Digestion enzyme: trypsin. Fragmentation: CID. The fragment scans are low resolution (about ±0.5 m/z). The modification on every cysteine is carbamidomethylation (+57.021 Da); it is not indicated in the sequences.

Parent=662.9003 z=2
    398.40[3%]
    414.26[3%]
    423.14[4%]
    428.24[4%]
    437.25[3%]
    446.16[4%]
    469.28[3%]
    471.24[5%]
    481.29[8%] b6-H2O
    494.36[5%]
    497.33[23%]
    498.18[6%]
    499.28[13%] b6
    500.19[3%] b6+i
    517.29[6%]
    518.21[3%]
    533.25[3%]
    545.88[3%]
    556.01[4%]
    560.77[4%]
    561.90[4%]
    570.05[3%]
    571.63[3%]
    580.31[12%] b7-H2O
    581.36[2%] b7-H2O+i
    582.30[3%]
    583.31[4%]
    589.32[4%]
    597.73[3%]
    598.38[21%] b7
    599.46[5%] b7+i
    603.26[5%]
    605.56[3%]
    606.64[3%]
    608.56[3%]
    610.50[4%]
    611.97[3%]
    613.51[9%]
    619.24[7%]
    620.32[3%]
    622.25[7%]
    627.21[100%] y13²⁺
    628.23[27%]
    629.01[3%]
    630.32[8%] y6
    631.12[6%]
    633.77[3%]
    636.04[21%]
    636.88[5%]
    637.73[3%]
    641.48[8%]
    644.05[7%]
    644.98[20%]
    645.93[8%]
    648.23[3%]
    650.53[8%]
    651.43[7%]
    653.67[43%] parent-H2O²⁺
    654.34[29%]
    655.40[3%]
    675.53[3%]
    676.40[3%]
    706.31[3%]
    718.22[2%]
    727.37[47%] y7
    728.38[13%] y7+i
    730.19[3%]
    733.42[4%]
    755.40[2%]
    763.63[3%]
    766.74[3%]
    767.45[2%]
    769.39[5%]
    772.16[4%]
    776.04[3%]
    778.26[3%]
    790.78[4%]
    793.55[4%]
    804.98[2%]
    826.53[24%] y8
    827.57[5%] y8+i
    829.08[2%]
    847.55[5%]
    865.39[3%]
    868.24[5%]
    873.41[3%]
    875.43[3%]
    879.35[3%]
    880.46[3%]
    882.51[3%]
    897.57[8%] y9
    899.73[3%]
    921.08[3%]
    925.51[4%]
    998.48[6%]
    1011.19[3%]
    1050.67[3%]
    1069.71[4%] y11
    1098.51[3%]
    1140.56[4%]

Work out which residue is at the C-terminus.
Arginine [R].

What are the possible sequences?
ALAATAVPAIVTAR, 0.99

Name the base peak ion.
m/z 627.21: y13²⁺, the last 13 residues (LAATAVPAIVTAR), charge 2+.

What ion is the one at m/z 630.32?
Identity of m/z 630.32: y6 - the last 6 residues (AIVTAR), charge 1+.